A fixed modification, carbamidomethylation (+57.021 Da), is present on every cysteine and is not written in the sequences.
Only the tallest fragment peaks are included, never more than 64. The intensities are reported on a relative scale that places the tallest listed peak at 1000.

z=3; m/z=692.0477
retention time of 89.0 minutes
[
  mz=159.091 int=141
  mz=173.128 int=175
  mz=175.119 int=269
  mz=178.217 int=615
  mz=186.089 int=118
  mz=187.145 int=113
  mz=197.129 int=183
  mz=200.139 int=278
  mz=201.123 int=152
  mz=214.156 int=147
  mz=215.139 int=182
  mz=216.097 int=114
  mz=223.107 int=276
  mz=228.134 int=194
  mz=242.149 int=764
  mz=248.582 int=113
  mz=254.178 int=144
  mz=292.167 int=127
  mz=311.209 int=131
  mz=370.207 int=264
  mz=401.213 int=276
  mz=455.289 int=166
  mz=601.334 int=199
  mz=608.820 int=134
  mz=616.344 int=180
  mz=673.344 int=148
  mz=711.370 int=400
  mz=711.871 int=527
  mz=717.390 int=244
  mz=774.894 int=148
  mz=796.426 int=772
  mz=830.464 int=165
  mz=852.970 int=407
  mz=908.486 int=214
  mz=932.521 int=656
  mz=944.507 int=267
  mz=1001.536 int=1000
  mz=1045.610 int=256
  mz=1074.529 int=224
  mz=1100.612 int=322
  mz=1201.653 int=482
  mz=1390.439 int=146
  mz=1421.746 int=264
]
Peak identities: y1 +R = 175.119, y3 +PE = 401.213, y5 +SK = 616.344, y6 +T = 717.390, y7 +L = 830.464, y8 +N = 944.507, y9 +G = 1001.536, y10 +V = 1100.612, y11 +T = 1201.653, y11++ = 601.334, y13 +GY = 1421.746, y13++ = 711.370, y15++ +GI = 796.426, y16++ +L = 852.970, b3 +GAI = 242.149, b4 +Q = 370.207, y17-NH3++ = 908.486, a3 = 214.156, int. TV-CO = 173.128, int. LT-CO = 187.145, int. LT-H2O = 197.129, int. NL-CO = 200.139, int. TV = 201.123, int. LT = 215.139, int. NL = 228.134, y13++ isotope = 711.871
Suggested sequence: GAIQLGIGYTVGNLTSKPER
Confidence: 0.99
Modifications: none | Formula: C91H152N26O29 | Cleavages seen: 13 of 19 | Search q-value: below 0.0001 | From protein: Phosphatidylinositol 4-phosphate 5-kinase type-1 beta (PIP5K1B, O14986) | Location: 31-50 | Species: Homo sapiens | Stretches of unproven order: G1-I3, G6-I7, G8-Y9, S16-K17, P18-E19

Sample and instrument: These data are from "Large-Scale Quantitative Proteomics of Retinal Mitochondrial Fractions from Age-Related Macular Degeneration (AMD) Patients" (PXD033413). The sample analysed here came from Homo sapiens. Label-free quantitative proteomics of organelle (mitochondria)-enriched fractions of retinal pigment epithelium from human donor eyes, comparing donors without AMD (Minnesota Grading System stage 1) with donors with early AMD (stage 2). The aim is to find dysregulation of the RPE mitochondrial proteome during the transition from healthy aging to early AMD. Experimental condition: material: retinal pigment epithelium, organelle-enriched fraction; clinical group: early AMD (Minnesota Grading System stage 2). Proteolytic enzyme: trypsin. Which instrument? Orbitrap Fusion Lumos.